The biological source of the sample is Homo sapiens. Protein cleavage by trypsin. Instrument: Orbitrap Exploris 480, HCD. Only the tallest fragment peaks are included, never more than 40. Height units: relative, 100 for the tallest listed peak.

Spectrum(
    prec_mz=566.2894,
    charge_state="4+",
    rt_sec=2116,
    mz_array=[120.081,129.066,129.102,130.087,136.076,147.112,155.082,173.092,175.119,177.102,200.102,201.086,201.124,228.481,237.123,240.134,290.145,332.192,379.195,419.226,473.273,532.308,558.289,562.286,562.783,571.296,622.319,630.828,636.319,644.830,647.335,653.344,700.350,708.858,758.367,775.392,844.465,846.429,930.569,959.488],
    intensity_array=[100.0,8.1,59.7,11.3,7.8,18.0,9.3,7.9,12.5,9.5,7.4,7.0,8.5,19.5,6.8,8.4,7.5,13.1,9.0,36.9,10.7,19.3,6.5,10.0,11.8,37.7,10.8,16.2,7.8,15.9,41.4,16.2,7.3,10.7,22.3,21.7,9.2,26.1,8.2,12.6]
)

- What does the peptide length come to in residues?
  Residues: 21.

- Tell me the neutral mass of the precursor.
  (m/z − 1.00728) × 4 = 2261.128 Da.

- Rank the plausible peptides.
  KSEKPLENGTGFQAQDISGQK
Assignment confidence: firm, 99%
Next best: -

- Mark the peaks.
  120.081 -> Imm-F, 129.102 -> y1-H2O+, 130.087 -> y1-NH3+, 147.112 -> y1+, 173.092 -> b3++, 200.102 -> QA internal, 201.124 -> IS internal, 332.192 -> y3+, 379.195 -> y7-H2O++, 419.226 -> y4+, 473.273 -> b4+, 532.308 -> y5+, 562.286 -> b11-H2O++, 562.783 -> b11-NH3++, 571.296 -> b11++, 636.319 -> b12-NH3++, 644.830 -> b12++, 647.335 -> y6+, 700.350 -> b13-NH3++, 708.858 -> b13++, 758.367 -> y7-NH3+, 775.392 -> y7+, 846.429 -> y8+, 959.488 -> y18++

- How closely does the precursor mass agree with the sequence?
  Error in ppm: -0.1 (calculated m/z 566.2895).

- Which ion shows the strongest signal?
  m/z 120.081 = Imm-F; the immonium ion of phenylalanine.

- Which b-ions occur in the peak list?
  b3, b4, b11, b12 and b13.

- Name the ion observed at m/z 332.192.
  m/z 332.192 is due to y3+, that is, the last 3 residues (GQK), charge 1+.